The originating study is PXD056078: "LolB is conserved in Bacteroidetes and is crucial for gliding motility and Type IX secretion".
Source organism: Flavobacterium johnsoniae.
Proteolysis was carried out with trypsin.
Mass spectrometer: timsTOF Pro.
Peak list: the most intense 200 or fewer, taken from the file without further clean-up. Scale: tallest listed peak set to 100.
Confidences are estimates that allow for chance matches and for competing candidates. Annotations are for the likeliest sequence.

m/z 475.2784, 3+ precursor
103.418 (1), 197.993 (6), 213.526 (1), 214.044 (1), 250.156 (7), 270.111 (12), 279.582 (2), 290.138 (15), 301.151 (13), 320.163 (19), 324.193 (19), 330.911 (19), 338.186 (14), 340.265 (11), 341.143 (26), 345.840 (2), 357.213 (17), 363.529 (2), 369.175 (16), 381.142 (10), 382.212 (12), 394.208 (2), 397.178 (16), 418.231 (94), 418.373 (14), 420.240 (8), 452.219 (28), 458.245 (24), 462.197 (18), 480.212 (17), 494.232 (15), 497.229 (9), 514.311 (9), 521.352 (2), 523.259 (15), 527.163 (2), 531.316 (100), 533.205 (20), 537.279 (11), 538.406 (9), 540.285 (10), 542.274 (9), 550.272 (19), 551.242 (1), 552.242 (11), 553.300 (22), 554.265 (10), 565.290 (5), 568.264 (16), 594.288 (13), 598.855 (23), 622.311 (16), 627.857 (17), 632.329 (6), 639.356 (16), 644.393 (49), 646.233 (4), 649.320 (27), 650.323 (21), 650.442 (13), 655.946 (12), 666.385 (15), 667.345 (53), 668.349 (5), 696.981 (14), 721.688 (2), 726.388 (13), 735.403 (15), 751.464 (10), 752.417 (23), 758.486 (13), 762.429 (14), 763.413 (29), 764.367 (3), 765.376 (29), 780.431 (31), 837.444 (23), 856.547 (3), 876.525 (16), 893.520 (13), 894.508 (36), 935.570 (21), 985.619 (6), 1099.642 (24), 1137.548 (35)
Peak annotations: no assignments
Sequence: unidentified
Precursor neutral mass: 1422.813 Da